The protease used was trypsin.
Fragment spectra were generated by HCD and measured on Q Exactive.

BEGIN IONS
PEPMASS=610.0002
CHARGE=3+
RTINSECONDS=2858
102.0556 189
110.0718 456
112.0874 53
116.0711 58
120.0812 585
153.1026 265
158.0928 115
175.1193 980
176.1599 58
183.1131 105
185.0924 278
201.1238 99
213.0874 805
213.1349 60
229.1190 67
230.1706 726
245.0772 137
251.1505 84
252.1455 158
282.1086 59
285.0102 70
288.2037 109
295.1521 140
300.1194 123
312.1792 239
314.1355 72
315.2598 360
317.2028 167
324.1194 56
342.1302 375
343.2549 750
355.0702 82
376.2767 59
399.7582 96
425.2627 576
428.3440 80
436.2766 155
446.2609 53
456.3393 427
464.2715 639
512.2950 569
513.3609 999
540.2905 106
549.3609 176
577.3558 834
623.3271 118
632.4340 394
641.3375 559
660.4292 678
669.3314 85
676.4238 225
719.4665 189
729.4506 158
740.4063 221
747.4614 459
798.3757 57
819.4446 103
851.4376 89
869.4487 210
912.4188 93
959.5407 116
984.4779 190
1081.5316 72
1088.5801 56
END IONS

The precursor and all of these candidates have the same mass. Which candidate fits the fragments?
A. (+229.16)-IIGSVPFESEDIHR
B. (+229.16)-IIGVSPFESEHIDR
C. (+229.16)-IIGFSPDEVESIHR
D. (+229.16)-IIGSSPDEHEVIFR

C, (+229.16)-IIGFSPDEVESIHR.

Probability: 99%
Labelled peaks:
102.0556	immonium E
110.0718	immonium H
112.0874	immonium R-NH3
120.0812	immonium F
158.0928	y_1-NH3
175.1193	y_1
183.1131	internal SI-H2O
185.0924	internal SP
201.1238	internal SI
213.0874	internal PD
213.1349	y_3++
229.1190	internal EV
230.1706	whole tag
245.0772	internal DE
251.1505	internal IH
282.1086	internal SPD-H2O
295.1521	y_2-NH3
300.1194	internal SPD
312.1792	y_2
315.2598	a_1
324.1194	internal PDE-H2O
342.1302	internal PDE
343.2549	b_1
425.2627	y_3
428.3440	a_2
456.3393	b_2
512.2950	y_4
513.3609	b_3
623.3271	y_5-H2O
632.4340	a_4
641.3375	y_5
660.4292	b_4
719.4665	a_5
729.4506	b_5-H2O
740.4063	y_6
747.4614	b_5
851.4376	y_7-H2O
869.4487	y_7
959.5407	b_7
984.4779	y_8
1081.5316	y_9
1088.5801	b_8